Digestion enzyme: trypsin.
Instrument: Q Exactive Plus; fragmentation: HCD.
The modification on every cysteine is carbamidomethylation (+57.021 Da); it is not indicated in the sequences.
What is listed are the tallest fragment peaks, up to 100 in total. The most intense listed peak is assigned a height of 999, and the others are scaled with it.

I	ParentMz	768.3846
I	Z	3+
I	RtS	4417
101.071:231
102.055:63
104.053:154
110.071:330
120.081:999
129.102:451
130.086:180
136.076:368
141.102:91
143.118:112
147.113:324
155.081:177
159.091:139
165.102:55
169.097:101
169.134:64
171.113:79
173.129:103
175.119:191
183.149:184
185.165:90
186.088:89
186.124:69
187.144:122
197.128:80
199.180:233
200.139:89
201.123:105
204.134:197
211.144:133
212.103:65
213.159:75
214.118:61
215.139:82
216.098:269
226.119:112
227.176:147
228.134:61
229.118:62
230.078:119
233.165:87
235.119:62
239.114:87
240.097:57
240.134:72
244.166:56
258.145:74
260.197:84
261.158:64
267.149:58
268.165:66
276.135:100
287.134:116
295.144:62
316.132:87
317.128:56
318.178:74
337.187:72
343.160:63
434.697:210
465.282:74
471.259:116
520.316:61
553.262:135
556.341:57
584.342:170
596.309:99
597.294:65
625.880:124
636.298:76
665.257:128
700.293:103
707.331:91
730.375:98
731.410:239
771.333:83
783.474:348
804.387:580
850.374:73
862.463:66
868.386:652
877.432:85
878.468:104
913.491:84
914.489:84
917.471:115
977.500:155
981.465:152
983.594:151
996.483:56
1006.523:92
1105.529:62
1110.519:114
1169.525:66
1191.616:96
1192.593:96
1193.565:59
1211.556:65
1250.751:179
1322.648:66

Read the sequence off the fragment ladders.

The precursor ion (m/z 768.3846, charge 3+) has a neutral mass of 2302.132 Da.

y series from the C-terminal end, starting value H2O + H+ (19.018):
y1 147.113: +128.095 = K
y2 204.134: +57.021 = G
y 553.262: +349.128 = a gap that may be W + Y (this step gives no order)
y 700.293: +147.031 = M(+15.99)
y 771.333: +71.040 = A
y 868.386: +97.053 = P
y 981.465: +113.079 = L/I
y 1169.525: +188.060 = a gap that may be G + M, or S + T (this step gives no order)
Step from the final y ion to the whole peptide (MH+): 1133.61 = a stretch of undetermined residues

From the N-terminus, the b series, with one proton (1.007) as its origin:
b2 258.145: +257.138 = a gap that may be E + K, or R + T (this step gives no order)
b4 471.259: +213.114 = a gap that may be G + R, or N + V (this step gives no order)
b5 584.342: +113.083 = L/I
b6 731.410: +147.068 = F
b7 878.468: +147.058 = F
b8 1006.523: +128.055 = Q
b10 1191.616: +185.093 = a gap that may be A + N, or G + Q (this step gives no order)
b11 1322.648: +131.032 = M

From b 1006.523, y 1169.525 and the neutral mass: 128.10 = Q
From b 1191.616, y 1169.525 and the neutral mass: 56.99 = G

From these steps alone: <257.138><213.114>LFFQQGMLPAM(+15.99)<349.128>GK. L = Leu or Ile.

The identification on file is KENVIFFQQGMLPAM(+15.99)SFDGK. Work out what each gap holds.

KE accounts for the 257.138 gap (calc. 257.138).
NV accounts for the 213.114 gap (calc. 213.111).
SFD accounts for the 349.128 gap (calc. 349.127).
The whole peptide comes to 2302.113 Da, against 2302.132 measured.

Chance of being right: 90%
Fragment matches: 147.113 y1+, 204.134 y2+, 553.262 y5+, 700.293 y6+, 771.333 y7+, 868.386 y8+, 434.697 y8++, 981.465 y9+, 1169.525 y11+, 258.145 b2+, 471.259 b4+, 584.342 b5+, 731.410 b6+, 878.468 b7+, 1006.523 b8+, 1191.616 b10+, 596.309 b10++, 1322.648 b11+, 129.102 y1-H2O+, 130.086 y1-NH3+, 186.124 y2-H2O+, 636.298 y6-CH4SO+, 707.331 y7-CH4SO+, 804.387 y8-CH4SO+, 850.374 y8-H2O+, 917.471 y9-CH4SO+, 1105.529 y11-CH4SO+, 240.134 b2-H2O+, 556.341 a5+, 316.132 int PAM(+15.99), 317.128 int QGM, 343.160 int ENV, 665.257 int PAM(+15.99)SFD, 101.071 immonium Q, 102.055 immonium E, 104.053 immonium M, 120.081 immonium F